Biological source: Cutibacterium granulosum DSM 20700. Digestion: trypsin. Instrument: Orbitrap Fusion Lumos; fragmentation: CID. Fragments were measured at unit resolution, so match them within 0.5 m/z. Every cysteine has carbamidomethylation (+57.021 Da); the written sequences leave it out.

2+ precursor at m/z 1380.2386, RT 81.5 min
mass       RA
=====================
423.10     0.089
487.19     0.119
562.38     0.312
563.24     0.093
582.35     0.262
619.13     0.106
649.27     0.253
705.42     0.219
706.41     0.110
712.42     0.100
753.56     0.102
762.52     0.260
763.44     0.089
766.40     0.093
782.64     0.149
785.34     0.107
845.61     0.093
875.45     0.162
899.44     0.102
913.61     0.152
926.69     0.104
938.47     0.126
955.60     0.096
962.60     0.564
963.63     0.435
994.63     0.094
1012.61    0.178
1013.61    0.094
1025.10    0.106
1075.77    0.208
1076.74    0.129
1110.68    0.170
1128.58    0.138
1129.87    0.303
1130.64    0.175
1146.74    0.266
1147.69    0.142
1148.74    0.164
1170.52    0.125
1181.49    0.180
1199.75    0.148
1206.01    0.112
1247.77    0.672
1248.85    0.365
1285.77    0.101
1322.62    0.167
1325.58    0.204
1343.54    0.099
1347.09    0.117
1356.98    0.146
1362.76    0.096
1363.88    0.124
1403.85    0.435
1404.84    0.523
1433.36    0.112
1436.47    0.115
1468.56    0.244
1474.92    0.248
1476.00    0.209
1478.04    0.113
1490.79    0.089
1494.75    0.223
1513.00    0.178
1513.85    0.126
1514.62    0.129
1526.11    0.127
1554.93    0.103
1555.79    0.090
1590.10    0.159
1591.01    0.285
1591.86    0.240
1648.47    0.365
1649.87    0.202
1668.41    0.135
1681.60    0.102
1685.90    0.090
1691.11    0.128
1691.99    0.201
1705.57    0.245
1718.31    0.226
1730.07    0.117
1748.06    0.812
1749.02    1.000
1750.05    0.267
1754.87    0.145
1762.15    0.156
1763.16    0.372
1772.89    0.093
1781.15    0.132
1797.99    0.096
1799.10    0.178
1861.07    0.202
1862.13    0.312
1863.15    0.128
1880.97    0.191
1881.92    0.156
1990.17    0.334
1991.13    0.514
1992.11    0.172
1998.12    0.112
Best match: LVSAQTAVEIGTDAGVTALSLLSGMAQR, 99%
PTMs: none | Molecular formula: C117H203N33O41S | Calculated monoisotopic mass: 2758.4535 Da | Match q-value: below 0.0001 | Measured neutral mass: 2758.463 Da | Stretches of unproven order: L1-V8, T12-D13, G15-V16, G24-R28
Marked peaks: {"y5": 562.38, "y6": 649.27, "y7": 762.52, "y8": 875.45, "y9": 962.60, "y10": 1075.77, "y11": 1146.74, "y12": 1247.77, "y14": 1403.85, "y15": 1474.92, "y17": 1691.11, "y18": 1748.06, "y19": 1861.07, "y20": 1990.17, "b9": 899.44, "b10": 1012.61, "b13": 1285.77, "b16": 1513.00, "b19": 1797.99, "b21": 1998.12, "b6-18": 582.35, "b8-17": 753.56, "b10-18": 994.63, "y5 isotope": 563.24, "y7 isotope": 763.44, "y9 isotope": 963.63, "b10 isotope": 1013.61, "y10 isotope": 1076.74, "y11 isotope": 1147.69, "y12 isotope": 1248.85, "y15 isotope": 1476.00, "b16 isotope": 1513.85, "y18 isotope": 1749.02}